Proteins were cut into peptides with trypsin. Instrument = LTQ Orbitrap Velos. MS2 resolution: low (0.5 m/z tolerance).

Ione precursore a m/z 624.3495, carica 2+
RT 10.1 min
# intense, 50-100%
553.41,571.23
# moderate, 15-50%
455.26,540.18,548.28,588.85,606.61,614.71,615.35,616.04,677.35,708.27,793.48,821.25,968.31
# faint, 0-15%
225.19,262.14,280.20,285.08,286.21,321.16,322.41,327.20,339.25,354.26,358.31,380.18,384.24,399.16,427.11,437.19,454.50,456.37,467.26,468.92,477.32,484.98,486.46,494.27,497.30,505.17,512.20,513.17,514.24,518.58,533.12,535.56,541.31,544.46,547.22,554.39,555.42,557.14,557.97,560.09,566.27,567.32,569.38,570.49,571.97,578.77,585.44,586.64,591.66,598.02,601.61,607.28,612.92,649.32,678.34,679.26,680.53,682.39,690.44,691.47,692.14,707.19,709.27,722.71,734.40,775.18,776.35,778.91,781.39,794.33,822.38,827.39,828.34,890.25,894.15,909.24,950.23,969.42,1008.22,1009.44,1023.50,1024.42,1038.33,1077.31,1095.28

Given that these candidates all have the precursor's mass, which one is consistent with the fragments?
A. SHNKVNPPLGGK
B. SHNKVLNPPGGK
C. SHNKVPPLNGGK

Answer B: SHNKVLNPPGGK. Matched b and y ions per candidate: 13 for A, 17 for B and 13 for C.

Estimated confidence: very strong, 99%
Fragment ions: y4 at 358.31, y5 at 455.26, y6 at 569.38, y7 at 682.39, y8 at 781.39, y10 at 1023.50, b2 at 225.19, b3 at 339.25, b4 at 467.26, b5 at 566.27, b6 at 679.26, b7 at 793.48, b3-H2O at 321.16, b5-H2O at 548.28, b7-NH3 at 776.35, p-H2O++ at 615.35, y5 iso1 at 456.37, b7 iso1 at 794.33, y10 iso1 at 1024.42